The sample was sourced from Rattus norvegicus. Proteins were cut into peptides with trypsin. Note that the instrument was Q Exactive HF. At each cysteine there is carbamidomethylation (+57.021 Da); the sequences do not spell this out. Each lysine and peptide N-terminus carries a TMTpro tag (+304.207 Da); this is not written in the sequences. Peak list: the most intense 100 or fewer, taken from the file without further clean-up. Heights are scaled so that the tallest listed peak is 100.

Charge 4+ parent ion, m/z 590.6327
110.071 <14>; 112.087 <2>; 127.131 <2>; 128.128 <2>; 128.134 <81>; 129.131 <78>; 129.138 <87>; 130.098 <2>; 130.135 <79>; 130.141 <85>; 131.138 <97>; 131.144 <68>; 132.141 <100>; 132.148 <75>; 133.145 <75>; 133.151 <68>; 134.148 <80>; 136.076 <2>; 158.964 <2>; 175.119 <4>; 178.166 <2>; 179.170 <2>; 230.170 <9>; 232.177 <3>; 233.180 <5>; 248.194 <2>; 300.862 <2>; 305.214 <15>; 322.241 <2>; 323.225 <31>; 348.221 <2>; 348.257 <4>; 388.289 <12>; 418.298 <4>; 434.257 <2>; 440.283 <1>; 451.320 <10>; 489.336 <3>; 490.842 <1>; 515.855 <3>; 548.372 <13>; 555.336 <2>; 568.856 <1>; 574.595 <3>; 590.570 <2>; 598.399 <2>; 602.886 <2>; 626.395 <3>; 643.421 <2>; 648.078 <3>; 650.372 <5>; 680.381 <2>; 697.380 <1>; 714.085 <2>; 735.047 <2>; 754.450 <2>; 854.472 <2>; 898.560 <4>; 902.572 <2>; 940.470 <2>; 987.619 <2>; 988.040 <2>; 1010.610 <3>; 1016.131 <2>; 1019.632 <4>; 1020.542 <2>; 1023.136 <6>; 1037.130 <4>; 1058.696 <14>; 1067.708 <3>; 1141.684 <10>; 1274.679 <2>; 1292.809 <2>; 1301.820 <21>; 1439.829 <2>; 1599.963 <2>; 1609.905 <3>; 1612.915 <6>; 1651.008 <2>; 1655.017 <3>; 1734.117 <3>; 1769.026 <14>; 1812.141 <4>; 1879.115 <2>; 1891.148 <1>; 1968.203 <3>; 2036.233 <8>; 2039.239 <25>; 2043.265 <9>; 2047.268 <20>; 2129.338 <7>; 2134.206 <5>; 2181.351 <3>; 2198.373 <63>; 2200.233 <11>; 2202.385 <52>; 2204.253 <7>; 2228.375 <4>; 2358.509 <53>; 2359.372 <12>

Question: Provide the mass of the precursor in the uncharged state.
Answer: Result 2358.502 Da; calc: (m/z − 1.00728) × 4.

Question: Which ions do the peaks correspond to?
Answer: 451.320 = y1; 548.372 = y2; 490.842 = y3²⁺; 1067.708 = y4; 602.886 = y5²⁺; 1301.820 = y6; 1734.117 = y7; 648.078 = y9³⁺; 418.298 = b1; 489.336 = b2; 626.395 = b3; 1058.696 = b4; 1292.809 = b6; 1812.141 = b8; 598.399 = a3; 110.071 = imm H; 305.214 = intact tag; 127.131 = reporter; 128.128 = reporter; 128.134 = reporter; 129.131 = reporter; 129.138 = reporter; 130.135 = reporter; 130.141 = reporter; 131.138 = reporter; 131.144 = reporter; 132.141 = reporter; 132.148 = reporter; 133.145 = reporter; 133.151 = reporter; 134.148 = reporter

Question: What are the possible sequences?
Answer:
  IAHKPHSKPK (prob. 0.99)

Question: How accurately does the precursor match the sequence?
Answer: theoretical_mz=590.6324; error=+0.5 ppm.

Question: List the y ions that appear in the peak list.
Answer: y1, y2, y3, y4, y5, y6, y7 and y9.

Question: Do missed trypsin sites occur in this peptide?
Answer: None present.

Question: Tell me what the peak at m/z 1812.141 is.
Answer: The annotation at m/z 1812.141 is b8, which stands for the first 8 residues (IAHKPHSK), charge 1+.